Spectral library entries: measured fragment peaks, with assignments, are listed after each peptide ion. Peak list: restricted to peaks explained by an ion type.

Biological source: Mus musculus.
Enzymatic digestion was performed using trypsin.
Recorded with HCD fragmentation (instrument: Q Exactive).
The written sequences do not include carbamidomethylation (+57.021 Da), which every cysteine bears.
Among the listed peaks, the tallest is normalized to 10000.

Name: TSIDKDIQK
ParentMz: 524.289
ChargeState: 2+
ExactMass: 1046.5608
masses: [74.06, 84.05, 84.08, 86.10, 101.07, 129.10, 130.09, 147.11, 161.09, 173.13, 189.09, 201.12, 257.16, 258.15, 275.17, 388.26, 430.25, 473.77, 503.28, 660.32, 729.37, 746.41, 773.40, 859.49]
heights: [2219, 2413, 7417, 10000, 620, 9385, 3130, 5908, 3398, 2659, 2832, 828, 1011, 930, 673, 1183, 647, 2118, 859, 845, 681, 3955, 591, 981]
assignment: ["a1", "imm Q-NH3", "imm K-NH3", "imm L/I", "imm Q", "y1-H2O", "y1-NH3", "y1", "a2", "int(SI-CO)", "b2", "int(SI)", "y2-H2O", "y2-NH3", "y2", "y3", "y7 2+", "y8 2+", "y4", "b6", "y6-NH3", "y6", "b7", "y7"]
Conf.: very strong

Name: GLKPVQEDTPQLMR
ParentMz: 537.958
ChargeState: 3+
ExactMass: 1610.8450
masses: [143.12, 175.12, 226.12, 322.68, 325.19, 419.25, 454.23, 495.33, 530.28, 547.31, 569.26, 644.36, 745.40, 860.43, 867.45, 989.48]
heights: [2959, 2861, 1915, 4583, 806, 2058, 573, 1334, 848, 2717, 730, 10000, 2224, 1615, 759, 1454]
assignment: ["a2", "y1", "int(PQ)", "y5 2+", "int(PVQ)", "y3", "int(PVQE)", "b5", "y4-NH3", "y4", "int(PVQED)", "y5", "y6", "y7", "b8", "y8"]
Conf.: very strong

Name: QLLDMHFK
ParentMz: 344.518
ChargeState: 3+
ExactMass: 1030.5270
masses: [84.04, 84.08, 86.10, 88.04, 101.07, 104.05, 110.07, 120.08, 129.10, 130.09, 147.11, 216.12, 224.14, 257.14, 269.11, 281.64, 285.13, 294.18, 337.22, 338.51, 339.16, 384.13, 395.70, 431.24, 452.25, 562.28, 677.30]
heights: [1465, 2306, 10000, 434, 536, 1711, 2360, 1197, 1761, 413, 1072, 466, 955, 357, 569, 2113, 1049, 1732, 326, 1705, 1624, 876, 374, 1903, 1827, 903, 2216]
assignment: ["imm Q-NH3", "imm K-NH3", "imm L/I", "imm D", "a1", "imm M", "imm H", "imm F", "y1-H2O", "y1-NH3", "y1", "y3 2+", "b2-H2O", "int(HF-CO)", "int(MH)", "y4 2+", "int(HF)", "y2", "b3-H2O", "precursor-H2O 3+", "y5 2+", "int(DMH)", "y6 2+", "y3", "b4-H2O", "y4", "y5"]
Conf.: very strong